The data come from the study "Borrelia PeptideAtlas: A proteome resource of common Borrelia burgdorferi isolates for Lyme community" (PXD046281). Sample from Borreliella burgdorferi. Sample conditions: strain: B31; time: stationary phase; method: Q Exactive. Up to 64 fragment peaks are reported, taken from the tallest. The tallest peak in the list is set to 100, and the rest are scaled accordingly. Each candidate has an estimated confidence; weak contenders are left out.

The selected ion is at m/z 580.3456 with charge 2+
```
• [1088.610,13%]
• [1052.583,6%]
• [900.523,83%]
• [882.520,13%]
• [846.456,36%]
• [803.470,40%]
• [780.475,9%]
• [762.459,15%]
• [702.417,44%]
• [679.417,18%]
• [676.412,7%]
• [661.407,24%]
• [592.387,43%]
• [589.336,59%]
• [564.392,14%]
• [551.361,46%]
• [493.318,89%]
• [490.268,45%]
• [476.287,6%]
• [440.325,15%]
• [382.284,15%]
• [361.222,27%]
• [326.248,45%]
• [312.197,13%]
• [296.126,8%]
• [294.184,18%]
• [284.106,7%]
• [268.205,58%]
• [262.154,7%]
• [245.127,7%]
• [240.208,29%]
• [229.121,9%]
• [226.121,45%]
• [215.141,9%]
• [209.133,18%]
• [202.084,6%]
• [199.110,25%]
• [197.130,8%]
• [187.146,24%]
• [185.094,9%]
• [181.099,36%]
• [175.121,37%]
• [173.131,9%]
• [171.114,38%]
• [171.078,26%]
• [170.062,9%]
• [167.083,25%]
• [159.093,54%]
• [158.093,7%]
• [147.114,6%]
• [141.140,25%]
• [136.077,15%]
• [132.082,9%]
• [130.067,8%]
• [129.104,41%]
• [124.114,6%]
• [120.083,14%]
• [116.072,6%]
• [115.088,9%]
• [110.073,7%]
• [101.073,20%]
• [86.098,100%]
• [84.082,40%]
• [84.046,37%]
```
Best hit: no peptide assigned